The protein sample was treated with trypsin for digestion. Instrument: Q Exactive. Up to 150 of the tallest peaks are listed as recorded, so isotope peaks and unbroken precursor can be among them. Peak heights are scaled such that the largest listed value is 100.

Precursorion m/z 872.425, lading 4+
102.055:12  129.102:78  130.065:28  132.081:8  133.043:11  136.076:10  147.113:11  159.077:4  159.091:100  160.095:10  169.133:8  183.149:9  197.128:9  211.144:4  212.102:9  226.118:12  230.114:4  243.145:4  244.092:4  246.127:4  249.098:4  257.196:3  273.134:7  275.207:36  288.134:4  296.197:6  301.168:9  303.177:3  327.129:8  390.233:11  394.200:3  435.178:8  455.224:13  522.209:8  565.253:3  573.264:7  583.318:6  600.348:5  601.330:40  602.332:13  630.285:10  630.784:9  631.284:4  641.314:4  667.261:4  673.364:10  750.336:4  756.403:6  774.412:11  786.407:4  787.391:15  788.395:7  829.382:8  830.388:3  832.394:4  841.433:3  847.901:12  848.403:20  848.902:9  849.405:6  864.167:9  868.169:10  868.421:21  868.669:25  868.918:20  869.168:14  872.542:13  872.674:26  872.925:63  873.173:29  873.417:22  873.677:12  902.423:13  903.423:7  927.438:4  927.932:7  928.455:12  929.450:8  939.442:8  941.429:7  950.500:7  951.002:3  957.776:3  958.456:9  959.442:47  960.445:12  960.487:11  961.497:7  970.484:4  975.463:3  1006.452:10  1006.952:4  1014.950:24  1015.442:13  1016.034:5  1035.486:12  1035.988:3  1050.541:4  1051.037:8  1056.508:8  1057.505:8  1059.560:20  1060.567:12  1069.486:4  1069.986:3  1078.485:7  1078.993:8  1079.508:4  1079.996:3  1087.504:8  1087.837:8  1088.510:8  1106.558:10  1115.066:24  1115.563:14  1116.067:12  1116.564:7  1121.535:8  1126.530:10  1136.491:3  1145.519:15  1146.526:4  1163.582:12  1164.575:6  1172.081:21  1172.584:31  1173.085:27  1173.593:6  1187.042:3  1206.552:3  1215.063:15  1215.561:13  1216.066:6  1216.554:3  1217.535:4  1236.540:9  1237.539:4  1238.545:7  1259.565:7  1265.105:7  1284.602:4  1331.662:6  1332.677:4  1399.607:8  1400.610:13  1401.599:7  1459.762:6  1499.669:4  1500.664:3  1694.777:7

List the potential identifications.
KVGTTWTWVGTNKPLTEEAENWGDGEPNNKK (0.99)

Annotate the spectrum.
imm W 159.091, y1-H2O 129.102, y2 275.207, b21++ 13C 1172.584, b21++ 13C2 1173.085, parent-NH3++++ 13C2 868.669, b20++ 1115.066, b21++ 1172.081, parent-NH3++++ 13C 868.421, b9 1059.560, parent-NH3++++ 13C3 868.918, b20++ 13C 1115.563, b20++ 13C2 1116.067, imm E 102.055, b9 13C 1060.567, y1 147.113, b8 960.487, b7 774.412, y10-H2O 1126.530, b20-NH3++ 1106.558, parent-NH3++++ 868.169, imm W 13C 160.095, b6 673.364, y9 958.456, b19++ 13C 1051.037, b17++ 950.500, b8 13C 961.497, y9-NH3 941.429, b20++ 13C3 1116.564, b7-H2O 756.403, y5-NH3 583.318, b21++ 13C3 1173.593, b12 1331.662, b13 1459.762, y5 600.348, b2-NH3 211.144, b19++ 1050.541, b12 13C 1332.677, y7 786.407, int. PLTEEA 641.314, b17++ 13C 951.002, a3 257.196

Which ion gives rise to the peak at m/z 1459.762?
What appears at m/z 1459.762 is b13, namely the first 13 residues (KVGTTWTWVGTNK), charge 1+.

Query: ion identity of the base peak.
You are looking at imm W at m/z 159.091, which corresponds to the immonium ion of tryptophan.

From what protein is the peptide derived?
Selectin L (SELL, F7E0Z9), residues 93 to 123.

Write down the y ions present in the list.
y1, y2, y5, y7 and y9.